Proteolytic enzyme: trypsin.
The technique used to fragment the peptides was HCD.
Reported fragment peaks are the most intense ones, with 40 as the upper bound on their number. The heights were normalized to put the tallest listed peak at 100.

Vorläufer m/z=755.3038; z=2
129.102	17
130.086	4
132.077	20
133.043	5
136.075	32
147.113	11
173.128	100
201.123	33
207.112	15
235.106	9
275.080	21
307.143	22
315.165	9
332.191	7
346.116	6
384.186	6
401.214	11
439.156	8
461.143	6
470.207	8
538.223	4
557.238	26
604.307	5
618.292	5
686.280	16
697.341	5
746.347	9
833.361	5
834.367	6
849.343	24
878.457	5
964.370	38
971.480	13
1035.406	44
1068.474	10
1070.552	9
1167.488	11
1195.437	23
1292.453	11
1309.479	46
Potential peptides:
1. TVNC(cam)ADYESYC(cam)K, 0.99
Modifications: carbamidomethylation on C4 and carbamidomethylation on C11; Formula: C62H92N16O24S2; Calculated mass: 1508.5912 Da; Share of listed intensity explained: 76%; Bond coverage: 10 of 11; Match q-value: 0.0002; Measured neutral mass: 1508.593 Da; Order taken from the database: T1-V2
Peak labels: 147.113 = y1 | 307.143 = y2 | 470.207 = y3 | 557.238 = y4 | 686.280 = y5 | 849.343 = y6 | 964.370 = y7 | 1035.406 = y8 | 1195.437 = y9 | 1309.479 = y10 | 201.123 = b2 | 315.165 = b3 | 129.102 = y1-H2O | 130.086 = y1-NH3 | 1292.453 = y10-NH3 | 173.128 = a2 | 275.080 = int. NC(cam) | 346.116 = int. NC(cam)A | 461.143 = int. NC(cam)AD | 133.043 = imm. C(cam) | 136.075 = imm. Y